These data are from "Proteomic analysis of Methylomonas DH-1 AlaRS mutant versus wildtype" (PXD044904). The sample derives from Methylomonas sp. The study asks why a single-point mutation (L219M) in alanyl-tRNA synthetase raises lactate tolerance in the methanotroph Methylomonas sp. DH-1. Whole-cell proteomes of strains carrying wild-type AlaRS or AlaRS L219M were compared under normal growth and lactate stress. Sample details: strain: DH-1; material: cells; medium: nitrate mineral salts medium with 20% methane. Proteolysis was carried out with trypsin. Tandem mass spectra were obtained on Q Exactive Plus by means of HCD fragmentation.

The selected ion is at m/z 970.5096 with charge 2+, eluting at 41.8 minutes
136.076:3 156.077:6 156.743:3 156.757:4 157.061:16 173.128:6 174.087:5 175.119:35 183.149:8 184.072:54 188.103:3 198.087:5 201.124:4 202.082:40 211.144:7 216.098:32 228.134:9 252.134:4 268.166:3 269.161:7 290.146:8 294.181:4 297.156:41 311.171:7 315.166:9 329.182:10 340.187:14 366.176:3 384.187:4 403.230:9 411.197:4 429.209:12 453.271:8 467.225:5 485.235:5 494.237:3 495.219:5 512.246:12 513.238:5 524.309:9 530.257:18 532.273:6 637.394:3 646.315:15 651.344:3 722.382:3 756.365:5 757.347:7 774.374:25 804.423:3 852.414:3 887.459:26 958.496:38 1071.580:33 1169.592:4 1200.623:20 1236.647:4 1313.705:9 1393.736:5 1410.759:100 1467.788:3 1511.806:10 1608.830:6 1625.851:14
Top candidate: [Carbamidomethyl]-GSINTPLELAIQNEIDR (prob. 0.70); alternatively another sequence or form (prob. 0.30)
Observed mass: 1939.005 Da
Ion assignments: 1410.759 y(12), 184.072 b(2)-H2O, 297.156 b(3)-H2O, 202.082 b(2), 958.496 y(8), 175.119 y(1), 1071.580 y(9), 216.098 int(NT), 887.459 y(7), 774.374 y(6), 1200.623 y(10), 530.257 b(5), 646.315 y(5), 1625.851 y(14), 340.187 int(PLE), 429.209 b(4), 512.246 b(5)-H2O, 1511.806 y(13), 329.182 int(INT), 315.166 b(3), 228.134 int(IN), 1313.705 y(11), 524.309 int(PLELA), 403.230 y(3), 290.146 y(2), 183.149 int(PL-CO), 453.271 int(PLEL), 211.144 int(PL), 757.347 y(6)-NH3, 311.171 int(INT-H2O), 1608.830 y(14)-NH3, 173.128 int(SI-CO), 532.273 y(4), 198.087 int(NT-H2O), 1393.736 y(12)-NH3, 485.235 int(IQNE), 174.087 a(2), 756.365 y(6)-H2O, 201.124 int(SI), 411.197 b(4)-H2O, 188.103 int(NT-CO), 637.394 int(PLELAI), 722.382 b(7)-H2O, 804.423 y(14)-H2O++, 852.414 b(8)-NH3